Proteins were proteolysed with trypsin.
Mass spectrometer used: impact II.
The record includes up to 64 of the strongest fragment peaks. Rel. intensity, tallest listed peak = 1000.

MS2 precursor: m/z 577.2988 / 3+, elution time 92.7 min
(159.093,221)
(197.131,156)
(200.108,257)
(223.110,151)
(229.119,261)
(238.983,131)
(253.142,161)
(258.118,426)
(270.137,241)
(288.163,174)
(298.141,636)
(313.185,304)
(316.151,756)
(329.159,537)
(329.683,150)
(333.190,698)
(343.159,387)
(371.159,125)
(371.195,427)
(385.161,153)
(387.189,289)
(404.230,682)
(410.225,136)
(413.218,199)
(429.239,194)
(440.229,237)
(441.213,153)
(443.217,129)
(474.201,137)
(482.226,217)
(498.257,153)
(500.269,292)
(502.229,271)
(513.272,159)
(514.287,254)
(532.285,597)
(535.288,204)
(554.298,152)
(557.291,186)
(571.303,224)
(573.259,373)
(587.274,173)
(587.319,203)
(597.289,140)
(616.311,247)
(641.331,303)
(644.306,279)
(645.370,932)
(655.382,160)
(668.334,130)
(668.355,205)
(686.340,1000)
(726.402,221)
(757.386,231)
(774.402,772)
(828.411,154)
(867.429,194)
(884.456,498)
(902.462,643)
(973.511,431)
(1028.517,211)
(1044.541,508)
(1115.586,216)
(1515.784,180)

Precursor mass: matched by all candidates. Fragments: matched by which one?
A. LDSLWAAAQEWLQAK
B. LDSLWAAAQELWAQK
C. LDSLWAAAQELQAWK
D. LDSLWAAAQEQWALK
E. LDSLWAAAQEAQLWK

Answer: C, LDSLWAAAQELQAWK. Number of matched b and y ions: 12 for A, 13 for B, 15 for C, 12 for D and 13 for E.

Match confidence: almost certain, 99%
Peak assignments: immonium W at 159.093; b2 at 229.119; b3-H2O at 298.141; internal LQA at 313.185; b3 at 316.151; internal WAA at 329.159; y2 at 333.190; y3 at 404.230; b4 at 429.239; internal DSLW at 502.229; y4 at 532.285; precursor-H2O³⁺ at 571.303; y5 at 645.370; b6-H2O at 668.334; b6 at 686.340; b7 at 757.386; y6 at 774.402; b8 at 828.411; y7-H2O at 884.456; y7 at 902.462; y8 at 973.511; y9 at 1044.541; y10 at 1115.586